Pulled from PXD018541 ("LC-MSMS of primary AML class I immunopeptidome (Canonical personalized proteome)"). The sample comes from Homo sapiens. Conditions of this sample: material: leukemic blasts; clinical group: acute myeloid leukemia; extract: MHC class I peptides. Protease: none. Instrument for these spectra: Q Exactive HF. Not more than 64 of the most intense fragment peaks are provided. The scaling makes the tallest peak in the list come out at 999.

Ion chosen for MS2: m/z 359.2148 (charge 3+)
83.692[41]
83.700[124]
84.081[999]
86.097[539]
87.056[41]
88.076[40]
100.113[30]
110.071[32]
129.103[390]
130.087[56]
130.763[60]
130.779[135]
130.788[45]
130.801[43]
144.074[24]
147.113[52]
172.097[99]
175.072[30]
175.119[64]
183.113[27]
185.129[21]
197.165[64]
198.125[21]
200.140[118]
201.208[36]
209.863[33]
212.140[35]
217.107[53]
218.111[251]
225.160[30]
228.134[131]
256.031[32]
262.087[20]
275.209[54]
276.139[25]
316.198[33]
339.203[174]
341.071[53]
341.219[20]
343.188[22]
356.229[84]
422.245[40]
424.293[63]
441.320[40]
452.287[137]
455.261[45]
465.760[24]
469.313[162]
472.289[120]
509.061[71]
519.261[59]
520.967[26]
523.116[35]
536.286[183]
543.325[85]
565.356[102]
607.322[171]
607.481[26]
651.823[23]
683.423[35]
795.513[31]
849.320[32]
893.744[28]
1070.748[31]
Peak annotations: 147.113 y1; 275.209 y2; 422.245 y3; 536.286 y4; 607.322 y5; 356.229 b3; 469.313 b4; 129.103 y1-H2O; 130.087 y1-NH3; 472.289 y4-CH4SO; 519.261 y4-NH3; 543.325 y5-CH4SO; 465.760 y8-NH3++; 225.160 b2-NH3; 339.203 b3-NH3; 452.287 b4-NH3; 441.320 a4; 341.219 int(LNI); 84.081 Imm-K-NH3; 86.097 Imm-L/I; 87.056 Imm-N
Candidate sequences:
  KLNIANM(+15.99)KK	almost certain
Molecular formula: C46H86N14O13S; Monoisotopic mass: 1074.6220 Da; Error: +0.6 ppm; Share of listed intensity explained: 60%; Cleavages seen: 6 of 8; Organism: Homo sapiens; Neutral mass: 1074.623 Da; Order not shown by the fragments: K1-N3